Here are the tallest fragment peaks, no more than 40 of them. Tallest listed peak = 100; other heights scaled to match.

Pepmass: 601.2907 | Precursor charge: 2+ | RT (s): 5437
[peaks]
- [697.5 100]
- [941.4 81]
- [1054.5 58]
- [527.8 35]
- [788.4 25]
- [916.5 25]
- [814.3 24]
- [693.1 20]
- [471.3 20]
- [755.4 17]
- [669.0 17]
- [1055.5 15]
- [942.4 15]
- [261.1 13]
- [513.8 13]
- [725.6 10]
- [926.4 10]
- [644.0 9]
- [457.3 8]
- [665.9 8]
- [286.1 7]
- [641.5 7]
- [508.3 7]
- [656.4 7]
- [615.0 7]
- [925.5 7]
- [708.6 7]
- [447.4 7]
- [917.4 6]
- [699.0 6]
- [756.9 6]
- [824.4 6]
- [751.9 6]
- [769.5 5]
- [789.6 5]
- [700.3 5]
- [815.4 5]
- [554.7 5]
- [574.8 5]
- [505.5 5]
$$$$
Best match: DAVKPEDWLE
Reliability: almost certain, 99%
Modifications: none
Elemental formula: C54H80N12O19
Theoretical neutral mass: 1200.5663 Da
Error: +0.5 ppm
Explained intensity: 51%
Backbone bonds with an ion: 6 of 9
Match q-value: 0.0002
Protein match: Calnexin homolog (cal1, P36581)
Protein positions: 282-291
Species: Schizosaccharomyces pombe
Observed mass: 1200.567 Da
Stretches of unproven order: D1-A2, P5-D7
Matched peaks: 261.1 (y2); 447.4 (y3); 788.4 (y6); 916.5 (y7); 508.3 (y8^2+); 286.1 (b3); 755.4 (b7); 941.4 (b8); 471.3 (b8^2+); 1054.5 (b9); 527.8 (b9^2+); 917.4 (y7 isotope); 942.4 (b8 isotope); 1055.5 (b9 isotope)

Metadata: Biological source: Schizosaccharomyces pombe OY26. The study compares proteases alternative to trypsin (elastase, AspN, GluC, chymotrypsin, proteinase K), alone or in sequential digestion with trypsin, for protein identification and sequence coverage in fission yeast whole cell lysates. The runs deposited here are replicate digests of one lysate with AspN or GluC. Conditions of this sample: strain: oy26; material: whole cell lysate; extract: in-gel digest with AspN. Enzyme: Asp-N. Mass spectrometer LTQ Orbitrap Elite, fragmentation CID. The fragment scans are low resolution (about ±0.5 m/z).